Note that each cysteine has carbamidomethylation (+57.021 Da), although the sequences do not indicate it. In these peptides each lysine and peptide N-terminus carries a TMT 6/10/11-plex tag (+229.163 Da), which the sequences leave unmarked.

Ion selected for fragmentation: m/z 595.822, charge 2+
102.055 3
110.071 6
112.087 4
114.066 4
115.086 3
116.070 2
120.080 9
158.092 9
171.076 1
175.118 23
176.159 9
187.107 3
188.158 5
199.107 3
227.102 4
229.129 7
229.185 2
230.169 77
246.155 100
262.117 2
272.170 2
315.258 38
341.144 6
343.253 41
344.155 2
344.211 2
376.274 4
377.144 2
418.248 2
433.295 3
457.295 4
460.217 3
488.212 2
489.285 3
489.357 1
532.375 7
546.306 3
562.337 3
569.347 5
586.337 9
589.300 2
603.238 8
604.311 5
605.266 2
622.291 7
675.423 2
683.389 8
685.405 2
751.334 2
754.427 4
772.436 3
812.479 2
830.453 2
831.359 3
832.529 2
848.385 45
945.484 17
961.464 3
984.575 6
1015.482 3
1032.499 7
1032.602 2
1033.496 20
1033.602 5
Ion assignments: 175.118: y1 | 246.155: y2 | 622.291: y5 | 751.334: y6 | 848.385: y7 | 343.253: b1 | 569.347: b3 | 683.389: b4 | 830.453: b5 | 945.484: b6 | 158.092: y1-NH3 | 229.129: y2-NH3 | 344.155: y3-NH3 | 605.266: y5-NH3 | 831.359: y7-NH3 | 315.258: a1 | 199.107: PE-CO internal | 227.102: PE internal | 262.117: NF internal | 341.144: PEN internal | 377.144: NFD internal | 488.212: PENF internal | 603.238: PENFD internal | 102.055: imm(E) | 112.087: imm(R-NH3) | 120.080: imm(F) | 230.169: tag ion
Putative IDs:
1. IPENFDAR - 99%
Modified residues: only the fixed ones
Molecular formula: C50[13C]4H84N13[15N]O16
Intensity explained: 74%
Cleavages seen: 7 of 7
Protein match: Peptidase C1A papain C-terminal domain-containing protein (NEMVEDRAFT_v1g233056, A7SDR5)
Taxon: Nematostella vectensis
Termini: one end was not made by the enzyme
Order not shown by the fragments: none

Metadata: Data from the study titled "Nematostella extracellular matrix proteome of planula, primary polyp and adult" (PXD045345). Organism: Nematostella vectensis. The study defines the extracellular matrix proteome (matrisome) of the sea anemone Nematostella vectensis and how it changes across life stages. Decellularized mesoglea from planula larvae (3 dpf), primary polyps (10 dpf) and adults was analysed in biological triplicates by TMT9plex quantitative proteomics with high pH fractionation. Recorded for this sample: material: decellularized mesoglea (extracellular matrix). The protease used was trypsin. MS instrument: Q Exactive.